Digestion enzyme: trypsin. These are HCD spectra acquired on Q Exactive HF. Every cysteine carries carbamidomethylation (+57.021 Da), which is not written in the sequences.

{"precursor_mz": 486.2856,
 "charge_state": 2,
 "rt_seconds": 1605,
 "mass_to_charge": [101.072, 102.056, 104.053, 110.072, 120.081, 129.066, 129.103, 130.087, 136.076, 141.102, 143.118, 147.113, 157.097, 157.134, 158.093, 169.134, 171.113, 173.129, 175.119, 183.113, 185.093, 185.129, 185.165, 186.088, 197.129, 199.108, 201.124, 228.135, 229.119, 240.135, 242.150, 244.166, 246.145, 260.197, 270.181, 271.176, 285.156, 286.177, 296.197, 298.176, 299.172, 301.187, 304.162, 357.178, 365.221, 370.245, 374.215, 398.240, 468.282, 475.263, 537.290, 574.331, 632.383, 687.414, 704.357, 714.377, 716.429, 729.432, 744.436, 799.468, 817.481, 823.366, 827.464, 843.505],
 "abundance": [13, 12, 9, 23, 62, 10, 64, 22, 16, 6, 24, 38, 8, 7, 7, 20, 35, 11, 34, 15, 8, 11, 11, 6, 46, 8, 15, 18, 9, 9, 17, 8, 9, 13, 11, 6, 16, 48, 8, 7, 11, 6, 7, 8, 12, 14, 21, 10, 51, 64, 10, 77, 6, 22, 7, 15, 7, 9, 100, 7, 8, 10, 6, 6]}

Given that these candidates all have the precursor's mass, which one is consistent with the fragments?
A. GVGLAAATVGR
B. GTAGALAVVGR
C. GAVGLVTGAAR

Result: C, GAVGLVTGAAR.

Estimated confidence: very strong, 99%
Fragment assignments: y1 at 175.119, y4 at 374.215, y5 at 475.263, y6 at 574.331, y7 at 687.414, y8 at 744.436, y9 at 843.505, b2 at 129.066, b3 at 228.135, b4 at 285.156, b5 at 398.240, y1-NH3 at 158.093, a2 at 101.072, a5 at 370.245, VGL internal at 270.181